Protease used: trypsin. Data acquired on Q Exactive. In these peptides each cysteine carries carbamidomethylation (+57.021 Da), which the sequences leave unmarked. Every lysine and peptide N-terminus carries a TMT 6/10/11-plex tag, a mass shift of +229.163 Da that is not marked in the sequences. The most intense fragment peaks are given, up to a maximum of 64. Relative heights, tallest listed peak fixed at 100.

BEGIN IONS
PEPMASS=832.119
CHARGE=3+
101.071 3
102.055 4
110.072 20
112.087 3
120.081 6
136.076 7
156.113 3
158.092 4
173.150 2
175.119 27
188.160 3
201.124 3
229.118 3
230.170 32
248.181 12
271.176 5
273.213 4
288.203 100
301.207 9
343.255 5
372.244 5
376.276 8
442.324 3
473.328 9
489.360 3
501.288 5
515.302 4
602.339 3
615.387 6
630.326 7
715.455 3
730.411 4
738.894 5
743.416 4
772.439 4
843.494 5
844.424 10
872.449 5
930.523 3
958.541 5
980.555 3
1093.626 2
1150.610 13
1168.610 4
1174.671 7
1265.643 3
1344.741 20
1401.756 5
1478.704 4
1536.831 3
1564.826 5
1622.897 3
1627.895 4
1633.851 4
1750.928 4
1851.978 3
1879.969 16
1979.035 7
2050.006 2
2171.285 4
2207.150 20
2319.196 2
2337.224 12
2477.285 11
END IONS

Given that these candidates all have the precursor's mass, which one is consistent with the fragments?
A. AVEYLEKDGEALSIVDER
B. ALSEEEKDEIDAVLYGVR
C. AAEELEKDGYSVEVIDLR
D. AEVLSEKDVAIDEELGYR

Answer: C

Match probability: 0.99
Identified fragments: 102.055 -> imm. E | 112.087 -> imm. R-NH3 | 136.076 -> imm. Y | 158.092 -> y1-NH3 | 175.119 -> y1 | 201.124 -> internal-VE-CO | 229.118 -> internal-VE | 230.170 -> whole tag | 271.176 -> y2-NH3 | 273.213 -> a1 | 288.203 -> y2 | 301.207 -> b1 | 372.244 -> b2 | 501.288 -> b3 | 602.339 -> a4 | 615.387 -> y5 | 630.326 -> b4 | 743.416 -> b5 | 843.494 -> y7 | 872.449 -> b6 | 930.523 -> y8 | 1150.610 -> y10 | 1265.643 -> y11 | 1344.741 -> b8 | 1401.756 -> b9 | 1536.831 -> a10 | 1564.826 -> b10 | 1622.897 -> y12 | 1633.851 -> b11-H2O | 1750.928 -> b12 | 1851.978 -> a13 | 1879.969 -> b13 | 1979.035 -> b14 | 2207.150 -> b16